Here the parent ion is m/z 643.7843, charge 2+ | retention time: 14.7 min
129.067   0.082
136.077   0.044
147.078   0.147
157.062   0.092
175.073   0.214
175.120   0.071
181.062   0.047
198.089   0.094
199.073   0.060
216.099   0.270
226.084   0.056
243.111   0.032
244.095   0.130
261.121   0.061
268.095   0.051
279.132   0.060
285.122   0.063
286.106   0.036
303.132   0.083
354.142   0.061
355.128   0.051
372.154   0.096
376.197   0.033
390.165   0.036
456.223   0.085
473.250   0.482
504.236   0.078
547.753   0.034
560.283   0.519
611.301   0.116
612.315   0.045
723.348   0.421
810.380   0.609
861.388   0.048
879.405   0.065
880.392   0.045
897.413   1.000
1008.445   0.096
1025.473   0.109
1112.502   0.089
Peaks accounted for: y1 (175.120), y3 (376.197), y4 (473.250), y5 (560.283), y6 (723.348), y7 (810.380), y8 (897.413), y9 (1025.473), y10 (1112.502), b2 (175.073), b4 (390.165), y4-NH3 (456.223), y8-H2O (879.405), y8-NH3 (880.392), y9-NH3 (1008.445), y9-H2O 2+ (504.236), y10-H2O 2+ (547.753), b2-H2O (157.062), b3-H2O (244.095), b4-H2O (372.154), a2 (147.078), int SQ-H2O (198.089), int SQ (216.099), int SSQ-H2O (285.122), int SSQ (303.132), Y immonium (136.077)
Match: SSSQSSYSPSNR
Confidence in the match: secure
PTMs: none
Monoisotopic mass: 1285.5535 Da
Precursor mass error: +0.4 ppm
Share of listed intensity explained: 86%
Backbone bonds with an ion: 9 of 11
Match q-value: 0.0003
Precursor neutral mass: 1285.554 Da
Cleavage: one end was not made by the enzyme

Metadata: Enzyme: trypsin. Spectra were recorded on Orbitrap Exploris 480 using HCD fragmentation.